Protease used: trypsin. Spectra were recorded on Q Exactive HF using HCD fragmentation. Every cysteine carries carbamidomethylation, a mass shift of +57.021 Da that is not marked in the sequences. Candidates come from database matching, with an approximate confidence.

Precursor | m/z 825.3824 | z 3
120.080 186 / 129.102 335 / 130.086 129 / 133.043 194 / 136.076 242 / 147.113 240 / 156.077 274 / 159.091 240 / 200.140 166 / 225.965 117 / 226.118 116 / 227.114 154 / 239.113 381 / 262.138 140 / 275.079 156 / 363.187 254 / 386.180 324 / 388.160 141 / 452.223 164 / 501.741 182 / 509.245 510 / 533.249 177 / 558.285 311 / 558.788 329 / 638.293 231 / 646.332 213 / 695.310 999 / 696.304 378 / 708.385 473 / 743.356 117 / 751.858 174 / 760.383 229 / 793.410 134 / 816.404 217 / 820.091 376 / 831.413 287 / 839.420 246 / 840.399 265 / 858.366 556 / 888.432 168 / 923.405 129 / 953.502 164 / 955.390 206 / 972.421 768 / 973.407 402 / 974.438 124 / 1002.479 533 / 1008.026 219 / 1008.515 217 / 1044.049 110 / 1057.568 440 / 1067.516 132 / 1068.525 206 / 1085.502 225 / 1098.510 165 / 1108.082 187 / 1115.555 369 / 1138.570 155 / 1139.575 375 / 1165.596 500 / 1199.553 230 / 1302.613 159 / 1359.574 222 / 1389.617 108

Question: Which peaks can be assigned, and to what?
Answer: imm. F 120.080, imm. C(cam) 133.043, imm. Y 136.076, y_1 156.077, internal PQ 226.118, y_2 227.114, b_2 239.113, internal CN 275.079, b_3 386.180, y_4 452.223, b_9^2 501.741, y_5 509.245, b_4 533.249, b_10^2 558.285, b_10^2 iso1 558.788, y_6 638.293, b_5 646.332, y_7 695.310, b_6-17 743.356, b_13^2 751.858, b_6 760.383, b_7 831.413, y_8 858.366, b_8 888.432, y_9-17 955.390, y_9 972.421, b_17-18^2 974.438, b_9 1002.479, y_10 1085.502, b_10 1115.555, y_11 1199.553, y_12 1359.574, b_12 1389.617

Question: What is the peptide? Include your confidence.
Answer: THFFLNAGNLCNLNYGEGPQAH
Probability correct: 0.99

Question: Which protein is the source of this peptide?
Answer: POTRA domain-containing protein (samm50, A0A8D3B9V7), residues 396 to 417; number of other genes with the same peptide: 1.

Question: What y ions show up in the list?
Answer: y1, y2, y4, y5, y6, y7, y8, y9, y10, y11 and y12.

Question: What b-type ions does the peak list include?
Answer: b2, b3, b4, b5, b6, b7, b8, b9, b10, b12 and b13.

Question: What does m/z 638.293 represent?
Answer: m/z 638.293 represents y_6, namely the last 6 residues (EGPQAH), charge 1+.